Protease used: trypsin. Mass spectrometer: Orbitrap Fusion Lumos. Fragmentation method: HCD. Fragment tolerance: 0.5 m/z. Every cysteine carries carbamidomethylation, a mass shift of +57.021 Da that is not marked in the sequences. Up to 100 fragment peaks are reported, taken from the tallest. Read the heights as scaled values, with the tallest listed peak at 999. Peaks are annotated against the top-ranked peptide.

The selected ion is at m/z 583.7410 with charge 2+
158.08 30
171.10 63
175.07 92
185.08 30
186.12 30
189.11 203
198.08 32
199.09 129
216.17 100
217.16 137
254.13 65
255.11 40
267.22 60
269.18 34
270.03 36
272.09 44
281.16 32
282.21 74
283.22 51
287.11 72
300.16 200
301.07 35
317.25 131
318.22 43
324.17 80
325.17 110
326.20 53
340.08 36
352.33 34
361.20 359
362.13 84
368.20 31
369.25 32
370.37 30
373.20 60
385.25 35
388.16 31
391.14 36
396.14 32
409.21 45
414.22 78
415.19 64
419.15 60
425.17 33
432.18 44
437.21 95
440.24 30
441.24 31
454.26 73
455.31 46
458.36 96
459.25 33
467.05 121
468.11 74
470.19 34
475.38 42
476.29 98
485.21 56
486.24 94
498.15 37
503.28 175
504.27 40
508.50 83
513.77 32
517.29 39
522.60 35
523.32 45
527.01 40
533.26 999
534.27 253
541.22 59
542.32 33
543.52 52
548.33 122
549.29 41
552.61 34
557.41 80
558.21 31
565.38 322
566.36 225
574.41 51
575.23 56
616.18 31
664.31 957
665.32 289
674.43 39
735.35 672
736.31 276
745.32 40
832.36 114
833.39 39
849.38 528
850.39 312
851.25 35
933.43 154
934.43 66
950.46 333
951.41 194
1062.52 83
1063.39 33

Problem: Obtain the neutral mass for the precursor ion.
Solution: Subtract 1.00728 from the m/z and multiply the result by 2: 1165.467 Da.

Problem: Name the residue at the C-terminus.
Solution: R = arginine.

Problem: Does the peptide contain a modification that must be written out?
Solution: No, there is none to report.

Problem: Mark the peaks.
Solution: y5 = 533.26, y6 = 664.31, y7 = 735.35, y8 = 849.38, y3 = 361.20, y9 = 950.46, y8 iso1 = 850.39, y6 iso1 = 665.32, y7 iso1 = 736.31, y5 iso1 = 534.27, a2 = 189.11, b3-H2O = 300.16, y9 iso1 = 951.41, b5 = 503.28, y9-NH3 = 933.43, b2 = 217.16, b2-H2O = 199.09, y8-NH3 = 832.36, y4 = 476.29, b5-NH3 = 486.24, y1 = 175.07, y3 iso1 = 362.13, b4-H2O = 414.22, y9-NH3 iso1 = 934.43, b5-H2O = 485.21, b4 = 432.18, b5 iso1 = 504.27, y8-NH3 iso1 = 833.39, b6-H2O = 616.18, y1-NH3 = 158.08

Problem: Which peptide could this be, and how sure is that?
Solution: DTTNAMGDGER, probability 99%

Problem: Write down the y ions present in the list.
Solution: y1, y3, y4, y5, y6, y7, y8 and y9.

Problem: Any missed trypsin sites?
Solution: There are none.

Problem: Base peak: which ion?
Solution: m/z 533.26 corresponds to y5, i.e. the last 5 residues (GDGER), charge 1+.

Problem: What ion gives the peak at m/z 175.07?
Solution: m/z 175.07, ion y1, the last residue (R), charge 1+.